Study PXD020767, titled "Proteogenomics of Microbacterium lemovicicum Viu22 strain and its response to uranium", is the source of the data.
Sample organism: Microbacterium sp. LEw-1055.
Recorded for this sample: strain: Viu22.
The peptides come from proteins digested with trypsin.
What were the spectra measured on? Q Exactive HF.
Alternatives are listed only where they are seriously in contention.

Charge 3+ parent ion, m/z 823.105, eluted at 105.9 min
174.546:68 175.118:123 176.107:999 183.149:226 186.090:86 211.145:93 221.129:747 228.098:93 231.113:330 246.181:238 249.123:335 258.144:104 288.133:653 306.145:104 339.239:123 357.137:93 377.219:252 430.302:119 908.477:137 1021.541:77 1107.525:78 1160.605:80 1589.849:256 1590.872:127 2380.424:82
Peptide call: FTGVEGSTVPIKETIESFDAIVK [strong, 90%]
Modifications: none
Monoisotopic mass: 2466.2894 Da
Bond coverage: 8 of 22
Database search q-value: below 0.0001
Protein match: ATP synthase subunit beta (atpD, A0A4Y3QHD2)
Observed mass: 2466.293 Da
Order not shown by the fragments: V4-V9, P10-T14, E16-D19, A20-I21, V22-K23
Labelled peaks:
m/z 183.15: internal PI-CO
m/z 211.15: internal PI
m/z 221.13: a(2)
m/z 231.11: b(2)-H2O
m/z 246.18: y(2)
m/z 249.12: b(2)
m/z 258.14: internal KE
m/z 288.13: b(3)-H2O
m/z 306.15: b(3)
m/z 339.24: internal PIK
m/z 430.30: y(4)
m/z 908.48: y(8)
m/z 1021.54: y(9)
m/z 1160.61: y(22)^2
m/z 1589.85: y(14)